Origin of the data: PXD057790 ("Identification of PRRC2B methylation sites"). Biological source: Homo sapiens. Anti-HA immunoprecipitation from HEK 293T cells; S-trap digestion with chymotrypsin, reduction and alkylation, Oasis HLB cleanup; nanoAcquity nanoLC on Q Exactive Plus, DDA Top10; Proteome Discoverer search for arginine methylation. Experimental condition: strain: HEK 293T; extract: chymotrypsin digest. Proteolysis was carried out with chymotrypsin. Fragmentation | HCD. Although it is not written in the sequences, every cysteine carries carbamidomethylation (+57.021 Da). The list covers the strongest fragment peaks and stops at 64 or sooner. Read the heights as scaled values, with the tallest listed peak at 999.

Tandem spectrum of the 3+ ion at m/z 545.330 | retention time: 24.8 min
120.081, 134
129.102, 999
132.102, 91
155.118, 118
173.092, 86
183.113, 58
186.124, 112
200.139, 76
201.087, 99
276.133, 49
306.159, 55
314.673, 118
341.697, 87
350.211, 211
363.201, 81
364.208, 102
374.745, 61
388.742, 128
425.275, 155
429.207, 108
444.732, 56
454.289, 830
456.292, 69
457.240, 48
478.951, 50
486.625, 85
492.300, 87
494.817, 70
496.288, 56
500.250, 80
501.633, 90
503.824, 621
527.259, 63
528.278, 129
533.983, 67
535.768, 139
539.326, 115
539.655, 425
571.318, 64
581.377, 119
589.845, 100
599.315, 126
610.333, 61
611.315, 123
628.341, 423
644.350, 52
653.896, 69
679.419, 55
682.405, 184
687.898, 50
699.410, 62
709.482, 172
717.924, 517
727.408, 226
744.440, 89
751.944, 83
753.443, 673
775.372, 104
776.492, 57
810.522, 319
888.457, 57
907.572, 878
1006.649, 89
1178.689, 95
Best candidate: KAAGKGDVPTKRPPVL
Chance of being right: 99%
PTMs: none
Elemental formula: C73H128N22O20
Backbone bonds with an ion: 10 of 15
From protein: Large ribosomal subunit protein eL8 (RPL7A, P62424)
Neutral mass: 1632.968 Da
Specificity: one end was not made by the enzyme
Peak assignments: 132.102 is y1, 183.113 is b2-NH3, 186.124 is internal-GK, 200.139 is b2, 306.159 is b7-NH3^2, 314.673 is b7^2, 364.208 is b8^2, 425.275 is y4, 454.289 is y8^2, 456.292 is b5, 478.951 is y14^3, 494.817 is y9-H2O^2, 496.288 is b6-NH3, 503.824 is y9^2, 539.326 is prec-H2O^3, 539.655 is prec-NH3^3, 581.377 is y5, 589.845 is y11^2, 610.333 is b7-H2O, 611.315 is b7-NH3, 628.341 is b7, 682.405 is y13^2, 699.410 is a8, 717.924 is y14^2, 727.408 is b8, 744.440 is y15-H2O^2, 751.944 is b15^2, 753.443 is y15^2, 810.522 is y7, 907.572 is y8, 1006.649 is y9, 1178.689 is y11